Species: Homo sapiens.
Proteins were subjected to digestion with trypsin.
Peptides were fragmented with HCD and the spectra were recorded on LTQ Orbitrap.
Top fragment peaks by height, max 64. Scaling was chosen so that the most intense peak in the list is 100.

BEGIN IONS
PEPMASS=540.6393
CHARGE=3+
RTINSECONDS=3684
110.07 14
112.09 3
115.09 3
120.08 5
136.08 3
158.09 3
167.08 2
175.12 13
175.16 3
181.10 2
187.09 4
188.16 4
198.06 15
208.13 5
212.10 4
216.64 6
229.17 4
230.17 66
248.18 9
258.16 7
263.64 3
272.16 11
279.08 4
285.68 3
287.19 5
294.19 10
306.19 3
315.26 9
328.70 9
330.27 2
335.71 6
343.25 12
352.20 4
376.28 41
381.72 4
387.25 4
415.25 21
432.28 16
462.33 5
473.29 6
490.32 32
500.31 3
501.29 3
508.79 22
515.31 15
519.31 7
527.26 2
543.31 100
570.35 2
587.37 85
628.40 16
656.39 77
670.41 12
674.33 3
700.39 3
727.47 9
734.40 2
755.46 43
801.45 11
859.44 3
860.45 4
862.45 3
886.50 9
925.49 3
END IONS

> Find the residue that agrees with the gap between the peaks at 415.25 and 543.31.
The two peaks differ by 128.06; this matches glutamine (Q), residue mass 128.06.

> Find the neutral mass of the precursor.
The expression (m/z − 1.00728) × 3 evaluates to 1618.896 Da.

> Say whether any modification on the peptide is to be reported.
Yes, the peptide has a TMT 6/10/11-plex tag on the N-terminus, oxidation on M7 and a TMT 6/10/11-plex tag on K10.

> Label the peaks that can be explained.
376.28 y1+
490.32 y2+
587.37 y3+
294.19 y3++
734.40 y4+
287.19 b1+
415.25 b2+
543.31 b3+
656.39 b4+
755.46 b5+
886.50 b6+
473.29 y2-NH3+
570.35 y3-NH3+
285.68 y3-NH3++
670.41 y4-CH4SO+
801.45 y5-CH4SO+
387.25 a2+
515.31 a3+
628.40 a4+
727.47 a5+
519.31 parent-CH4SO+++
212.10 internal-PN
279.08 internal-MM[Oxidation]
230.17 tag ion

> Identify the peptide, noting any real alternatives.
[TMT6plex]-GQQLVMM[Oxidation]PNK[TMT6plex]
Confidence: 98%

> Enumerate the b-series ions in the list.
b1, b2, b3, b4, b5 and b6.

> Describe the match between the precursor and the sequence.
The expected m/z is 540.6386, making the error +1.2 ppm.

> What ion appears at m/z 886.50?
Assignment for m/z 886.50: b6+, i.e. the first 6 residues (GQQLVM), charge 1+.